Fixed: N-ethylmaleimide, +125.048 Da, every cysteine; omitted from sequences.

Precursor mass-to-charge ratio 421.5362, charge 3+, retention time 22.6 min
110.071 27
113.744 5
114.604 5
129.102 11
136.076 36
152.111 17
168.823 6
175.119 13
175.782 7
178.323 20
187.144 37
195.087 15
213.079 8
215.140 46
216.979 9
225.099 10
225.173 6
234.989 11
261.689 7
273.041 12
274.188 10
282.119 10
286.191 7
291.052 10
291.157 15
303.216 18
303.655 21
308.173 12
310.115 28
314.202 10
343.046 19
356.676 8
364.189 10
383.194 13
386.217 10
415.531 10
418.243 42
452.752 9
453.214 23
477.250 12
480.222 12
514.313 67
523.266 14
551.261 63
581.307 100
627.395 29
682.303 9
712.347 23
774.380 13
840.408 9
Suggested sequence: N(deam)GHIGAMYDRK
Probability: 0.98
Mods: deamidation on N1
Formula: C53H83N17O17S
Explained intensity: 55%
Backbone bonds with an ion: 8 of 10
Residues whose order the peaks leave open: N1-G2, R10-K11
Ion assignments: 581.307 y4, 551.261 b6, 418.243 y3, 136.076 Y immonium, 310.115 b3, 110.071 H immonium, 712.347 y5, 303.216 y2, 152.111 y2++, 195.087 GH internal, 291.157 y4++, 523.266 a6, 383.194 y6-H2O++, 308.173 GHI internal, 477.250 y8++, 480.222 b5, 129.102 y1-H2O, 415.531 prec-H2O+++, 364.189 y9+++, 282.119 a3, 840.408 y7, 682.303 b7, 356.676 y5++, 286.191 y2-NH3

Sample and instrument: The study's record names Yarrowia lipolytica and Rhodotorula toruloides. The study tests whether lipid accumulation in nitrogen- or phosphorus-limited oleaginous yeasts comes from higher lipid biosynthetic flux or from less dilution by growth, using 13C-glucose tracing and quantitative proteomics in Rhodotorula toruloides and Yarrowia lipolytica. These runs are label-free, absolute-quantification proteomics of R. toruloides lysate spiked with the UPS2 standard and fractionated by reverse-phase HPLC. Conditions of this sample: strain: IFO0880; material: cells; method: label-free data-dependent acquisition, Orbitrap Fusion Lumos. The digest was prepared with trypsin. Frag. method: HCD.